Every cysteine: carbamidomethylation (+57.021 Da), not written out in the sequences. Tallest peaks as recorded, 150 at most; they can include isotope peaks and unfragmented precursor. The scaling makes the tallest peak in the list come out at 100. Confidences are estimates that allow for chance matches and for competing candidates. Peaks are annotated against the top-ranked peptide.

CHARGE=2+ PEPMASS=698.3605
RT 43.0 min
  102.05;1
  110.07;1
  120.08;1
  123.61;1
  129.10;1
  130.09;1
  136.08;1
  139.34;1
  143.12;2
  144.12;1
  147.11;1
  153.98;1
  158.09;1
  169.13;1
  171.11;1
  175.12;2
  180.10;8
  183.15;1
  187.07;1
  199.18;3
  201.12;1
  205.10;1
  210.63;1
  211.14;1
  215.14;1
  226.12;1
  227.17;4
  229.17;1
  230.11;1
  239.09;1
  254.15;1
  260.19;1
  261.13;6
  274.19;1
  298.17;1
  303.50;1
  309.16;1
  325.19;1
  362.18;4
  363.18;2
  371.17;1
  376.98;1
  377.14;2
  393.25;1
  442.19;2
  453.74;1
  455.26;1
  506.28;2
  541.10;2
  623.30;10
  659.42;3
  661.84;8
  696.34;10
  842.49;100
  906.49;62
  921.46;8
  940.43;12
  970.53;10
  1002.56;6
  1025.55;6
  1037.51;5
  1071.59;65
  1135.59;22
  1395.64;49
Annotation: 120.08 = imm F, 158.09 = y1-NH3, 175.12 = y1, 261.13 = b2, 298.17 = b3-CH4SO, 325.19 = internal PIN, 362.18 = b3, 453.74 = y7++, 696.34 = y5, 842.49 = y7-CH4SO, 906.49 = y7, 1071.59 = y9-CH4SO, 1135.59 = y9
Shortlist:
#1 IM[+15.9949]TQPINLM[+15.9949]FR	99%
Intensity explained: 62% | Bond coverage: 5 of 10 | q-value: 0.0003 | Species: Chlamydomonas reinhardtii

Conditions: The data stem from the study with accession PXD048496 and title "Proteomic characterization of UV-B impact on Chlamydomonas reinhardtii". Sampled organism(s): Chlamydomonas reinhardtii. Sample conditions: material: cells, membrane-enriched pellet; treatment: control (UV-B blocked); time: 16 h; medium: High Salt Medium. Proteins were proteolysed with trypsin. Spectra were acquired on Q Exactive HF.